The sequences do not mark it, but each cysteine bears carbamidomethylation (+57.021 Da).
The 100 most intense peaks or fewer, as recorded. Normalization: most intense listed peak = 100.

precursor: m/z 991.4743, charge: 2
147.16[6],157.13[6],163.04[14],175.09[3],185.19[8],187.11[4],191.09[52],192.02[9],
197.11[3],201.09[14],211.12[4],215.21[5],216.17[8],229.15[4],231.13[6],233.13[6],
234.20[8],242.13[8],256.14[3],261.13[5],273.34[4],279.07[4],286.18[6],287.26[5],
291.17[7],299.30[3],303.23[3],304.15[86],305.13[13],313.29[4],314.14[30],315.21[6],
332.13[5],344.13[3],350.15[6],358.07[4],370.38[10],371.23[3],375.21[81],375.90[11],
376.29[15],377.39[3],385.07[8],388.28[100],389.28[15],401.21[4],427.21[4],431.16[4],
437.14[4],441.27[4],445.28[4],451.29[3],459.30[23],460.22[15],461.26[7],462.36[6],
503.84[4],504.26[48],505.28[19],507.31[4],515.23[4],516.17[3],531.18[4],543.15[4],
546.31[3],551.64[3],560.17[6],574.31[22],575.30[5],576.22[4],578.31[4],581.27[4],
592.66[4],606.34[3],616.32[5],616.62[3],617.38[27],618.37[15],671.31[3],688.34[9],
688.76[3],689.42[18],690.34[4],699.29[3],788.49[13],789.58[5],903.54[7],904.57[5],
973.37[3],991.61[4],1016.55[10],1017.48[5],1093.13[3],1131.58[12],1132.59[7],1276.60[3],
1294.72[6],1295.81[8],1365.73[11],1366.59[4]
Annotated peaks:
147.16 → y1 +K
234.20 → y2 +S
291.17 → y3 +G
388.28 → y4 +P
459.30 → y5 +A
574.31 → y6 +D
689.42 → y7 +D
788.49 → y8 +V
903.54 → y9 +D
1016.55 → y10 +L
1131.58 → y11 +D
1294.72 → y12 +Y
1365.73 → y13 +A
191.09 → b1 +[Carbamyl]-F
304.15 → b2 +L
375.21 → b3 +A
504.26 → b4 +E
617.38 → b5 +L
688.34 → b6 +A
216.17 → y2-H2O
441.27 → y5-H2O
671.31 → y7-H2O
1276.60 → y12-H2O
286.18 → b2-H2O
163.04 → a1
389.28 → y4 M+1
505.28 → b4 M+1
575.30 → y6 M+1
690.34 → y7 M+1
789.58 → y8 M+1
904.57 → y9 M+1
1017.48 → y10 M+1
1132.59 → y11 M+1
1366.59 → y13 M+1
Leading candidate: [Carbamyl]-FLAELAYDLDVDDAPGSK
Assignment confidence: 0.90
Mods: carbamylation on the N-terminus | Theoretical neutral mass: 1980.9317 Da | Error: +1.2 ppm | Bonds covered: 17 of 17 | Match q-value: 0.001 | Observed mass: 1980.934 Da

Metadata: Digested with trypsin. The peptide ions were fragmented by HCD. MS2 resolution: low (0.5 m/z tolerance).